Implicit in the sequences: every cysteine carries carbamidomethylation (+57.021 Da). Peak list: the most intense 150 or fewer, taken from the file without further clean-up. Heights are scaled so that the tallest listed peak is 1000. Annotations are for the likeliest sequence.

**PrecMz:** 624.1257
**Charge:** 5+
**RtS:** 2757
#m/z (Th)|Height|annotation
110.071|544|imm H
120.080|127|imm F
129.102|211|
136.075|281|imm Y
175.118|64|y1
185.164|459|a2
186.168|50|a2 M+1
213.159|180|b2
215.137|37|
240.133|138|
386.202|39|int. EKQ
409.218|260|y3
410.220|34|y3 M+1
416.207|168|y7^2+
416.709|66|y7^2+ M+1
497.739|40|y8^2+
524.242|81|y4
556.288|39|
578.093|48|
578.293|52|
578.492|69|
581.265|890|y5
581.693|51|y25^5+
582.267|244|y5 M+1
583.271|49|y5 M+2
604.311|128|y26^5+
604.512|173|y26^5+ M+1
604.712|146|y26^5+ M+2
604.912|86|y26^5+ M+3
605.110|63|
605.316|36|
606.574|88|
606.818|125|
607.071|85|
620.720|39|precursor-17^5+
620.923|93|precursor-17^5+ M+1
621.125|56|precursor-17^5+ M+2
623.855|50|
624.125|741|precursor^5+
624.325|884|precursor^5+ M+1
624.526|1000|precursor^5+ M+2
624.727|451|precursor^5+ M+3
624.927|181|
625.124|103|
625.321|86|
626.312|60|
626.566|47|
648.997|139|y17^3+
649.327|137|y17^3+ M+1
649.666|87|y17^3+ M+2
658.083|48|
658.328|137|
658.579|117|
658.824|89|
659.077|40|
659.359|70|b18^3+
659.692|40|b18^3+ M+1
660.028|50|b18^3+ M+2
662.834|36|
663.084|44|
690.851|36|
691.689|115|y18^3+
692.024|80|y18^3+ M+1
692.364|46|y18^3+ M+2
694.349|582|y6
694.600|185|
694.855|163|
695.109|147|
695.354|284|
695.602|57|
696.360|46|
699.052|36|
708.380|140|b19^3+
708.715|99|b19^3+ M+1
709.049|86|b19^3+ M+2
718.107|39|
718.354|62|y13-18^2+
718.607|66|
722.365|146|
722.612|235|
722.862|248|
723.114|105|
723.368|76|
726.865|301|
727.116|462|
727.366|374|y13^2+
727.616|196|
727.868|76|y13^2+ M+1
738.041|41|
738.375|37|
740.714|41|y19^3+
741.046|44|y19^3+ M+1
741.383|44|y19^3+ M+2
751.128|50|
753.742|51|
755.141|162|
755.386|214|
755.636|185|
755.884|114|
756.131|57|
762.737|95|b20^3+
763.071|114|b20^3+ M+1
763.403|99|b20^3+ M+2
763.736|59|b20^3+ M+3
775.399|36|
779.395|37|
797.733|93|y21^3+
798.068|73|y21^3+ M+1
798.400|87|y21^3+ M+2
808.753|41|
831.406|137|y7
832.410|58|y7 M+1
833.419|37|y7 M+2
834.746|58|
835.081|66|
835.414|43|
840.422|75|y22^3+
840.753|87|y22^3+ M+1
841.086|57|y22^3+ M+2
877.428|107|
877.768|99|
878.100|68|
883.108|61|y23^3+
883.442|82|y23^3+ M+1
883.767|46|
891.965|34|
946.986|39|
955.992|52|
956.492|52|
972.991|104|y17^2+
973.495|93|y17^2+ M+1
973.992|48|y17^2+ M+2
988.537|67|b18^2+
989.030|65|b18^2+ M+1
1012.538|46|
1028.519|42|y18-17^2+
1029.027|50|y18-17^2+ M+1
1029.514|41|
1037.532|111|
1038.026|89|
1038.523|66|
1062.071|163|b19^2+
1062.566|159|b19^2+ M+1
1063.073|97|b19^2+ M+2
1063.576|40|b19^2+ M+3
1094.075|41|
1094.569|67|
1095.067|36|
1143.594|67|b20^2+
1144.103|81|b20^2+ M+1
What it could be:
1) VLEKQQGNFKATYRAGIAFYHLGDYAR (confidence 0.99)
Modified residues: none; Elemental formula: C143H214N40O39; Monoisotopic mass: 3115.5992 Da; Mass error: -2.3 ppm; Organism: Homo sapiens; Precursor neutral mass: 3115.592 Da; Order not fixed by the main ion series: E3-K4, G7-N8, A11-R14, A15-A18, Y25-A26

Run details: Species: Homo sapiens. The protein sample was treated with trypsin for digestion. How were the ions fragmented? By HCD.